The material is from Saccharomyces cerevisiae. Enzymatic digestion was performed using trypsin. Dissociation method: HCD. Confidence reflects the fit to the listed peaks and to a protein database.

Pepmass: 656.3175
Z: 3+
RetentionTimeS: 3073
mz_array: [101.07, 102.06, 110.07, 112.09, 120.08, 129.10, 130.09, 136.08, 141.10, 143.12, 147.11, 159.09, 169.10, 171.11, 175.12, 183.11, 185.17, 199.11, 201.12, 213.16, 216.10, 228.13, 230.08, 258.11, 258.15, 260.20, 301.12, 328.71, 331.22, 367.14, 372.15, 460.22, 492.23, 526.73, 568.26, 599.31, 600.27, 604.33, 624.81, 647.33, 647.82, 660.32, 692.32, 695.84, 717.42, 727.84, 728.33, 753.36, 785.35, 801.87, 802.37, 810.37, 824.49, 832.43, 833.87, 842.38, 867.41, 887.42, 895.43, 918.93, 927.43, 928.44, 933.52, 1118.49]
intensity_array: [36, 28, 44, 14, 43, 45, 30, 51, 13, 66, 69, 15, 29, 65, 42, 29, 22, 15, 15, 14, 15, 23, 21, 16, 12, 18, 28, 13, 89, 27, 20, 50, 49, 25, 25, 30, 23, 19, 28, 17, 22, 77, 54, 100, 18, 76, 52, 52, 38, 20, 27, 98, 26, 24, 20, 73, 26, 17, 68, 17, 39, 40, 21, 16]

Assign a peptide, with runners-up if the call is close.
LGLNDAAITDEFNM(ox)DRR - confident, 99%

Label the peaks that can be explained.
imm(E) 102.06 | imm(R-NH3) 112.09 | imm(F) 120.08 | a2 143.12 | b2 171.11 | y1 175.12 | int(NDA) 301.12 | y2 331.22 | int(NDAA) 372.15 | y7-CH4SO^2 460.22 | y7^2 492.23 | y9-CH4SO^2 568.26 | y9^2 600.27 | y11-CH4SO^2 660.32 | y11^2 692.32 | y12-CH4SO^2 695.84 | y12^2 727.84 | y13-CH4SO^2 753.36 | y13^2 785.35 | y14-CH4SO^2 810.37 | y14-NH3^2 833.87 | y14^2 842.38 | y16-CH4SO^2 895.43 | y16^2 927.43

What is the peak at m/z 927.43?
Peak m/z 927.43 -> y16^2: the last 16 residues (GLNDAAITDEFNMDRR), charge 2+.